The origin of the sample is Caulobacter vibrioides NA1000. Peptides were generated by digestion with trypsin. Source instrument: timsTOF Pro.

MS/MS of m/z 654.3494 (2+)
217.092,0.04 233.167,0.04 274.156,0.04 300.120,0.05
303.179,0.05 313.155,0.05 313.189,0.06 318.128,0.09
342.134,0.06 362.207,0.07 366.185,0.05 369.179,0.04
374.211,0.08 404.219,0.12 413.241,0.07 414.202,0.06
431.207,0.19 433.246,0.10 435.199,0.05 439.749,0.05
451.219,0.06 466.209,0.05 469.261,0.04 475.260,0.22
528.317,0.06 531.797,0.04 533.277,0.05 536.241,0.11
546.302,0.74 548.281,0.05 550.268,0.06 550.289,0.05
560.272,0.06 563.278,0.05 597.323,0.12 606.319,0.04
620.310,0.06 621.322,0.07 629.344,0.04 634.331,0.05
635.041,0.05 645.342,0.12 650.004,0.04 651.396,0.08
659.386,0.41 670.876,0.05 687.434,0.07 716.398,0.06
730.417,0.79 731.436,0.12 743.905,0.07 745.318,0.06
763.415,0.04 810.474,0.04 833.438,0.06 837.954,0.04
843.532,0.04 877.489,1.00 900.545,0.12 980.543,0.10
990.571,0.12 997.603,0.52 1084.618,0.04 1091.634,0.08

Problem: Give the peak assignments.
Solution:
b3-H2O 300.120
y3 303.179
b3 318.128
internal TIF 362.207
y4 374.211
b4 431.207
internal TIFA 433.246
y5 475.260
y6 546.302
b5-H2O 560.272
prec-H2O^2 645.342
y7 659.386
y8 730.417
b8 833.438
y9 877.489
y10 990.571
y11 1091.634

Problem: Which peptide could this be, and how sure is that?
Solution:
1. TDTIFALATAAGR: near certain
Probably co-isolated: GGSASTFASNSPGGVINLISK/3 at m/z 655.34, with y6 687.434, y8 843.532, y9 900.545, y10 997.603